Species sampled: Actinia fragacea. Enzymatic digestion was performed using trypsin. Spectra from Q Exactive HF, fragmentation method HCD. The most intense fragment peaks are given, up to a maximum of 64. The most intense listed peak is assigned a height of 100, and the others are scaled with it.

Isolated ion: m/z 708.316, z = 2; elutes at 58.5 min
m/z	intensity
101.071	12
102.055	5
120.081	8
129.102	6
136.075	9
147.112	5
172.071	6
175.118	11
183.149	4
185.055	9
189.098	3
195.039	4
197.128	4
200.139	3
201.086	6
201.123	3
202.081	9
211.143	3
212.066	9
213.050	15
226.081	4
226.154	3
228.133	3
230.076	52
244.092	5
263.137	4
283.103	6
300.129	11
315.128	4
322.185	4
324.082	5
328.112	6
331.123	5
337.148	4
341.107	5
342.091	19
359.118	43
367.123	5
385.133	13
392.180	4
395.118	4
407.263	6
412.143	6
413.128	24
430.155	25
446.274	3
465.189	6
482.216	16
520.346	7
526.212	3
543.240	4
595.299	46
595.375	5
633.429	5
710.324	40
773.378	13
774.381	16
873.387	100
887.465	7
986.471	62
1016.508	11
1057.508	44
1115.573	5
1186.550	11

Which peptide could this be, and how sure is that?
DNEALYDIC(cam)FR, probability 0.99

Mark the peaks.
175.118 → y1
322.185 → y2
482.216 → y3
595.299 → y4
710.324 → y5
873.387 → y6
986.471 → y7
1057.508 → y8
1186.550 → y9
230.076 → b2
359.118 → b3
430.155 → b4
543.240 → b5
465.189 → y3-NH3
212.066 → b2-H2O
213.050 → b2-NH3
341.107 → b3-H2O
342.091 → b3-NH3
412.143 → b4-H2O
413.128 → b4-NH3
526.212 → b5-NH3
202.081 → a2
331.123 → a3
201.086 → int. EA
226.081 → int. NE-H2O
244.092 → int. NE
315.128 → int. NEA
392.180 → int. LYD
102.055 → E immonium
120.081 → F immonium
136.075 → Y immonium

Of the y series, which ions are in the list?
y1, y2, y3, y4, y5, y6, y7, y8 and y9.

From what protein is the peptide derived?
Tubulin beta chain (LOC116296408, A0A6P8HY67, Actinia tenebrosa), residues 203 to 213 (other genes whose proteins hold it: 5).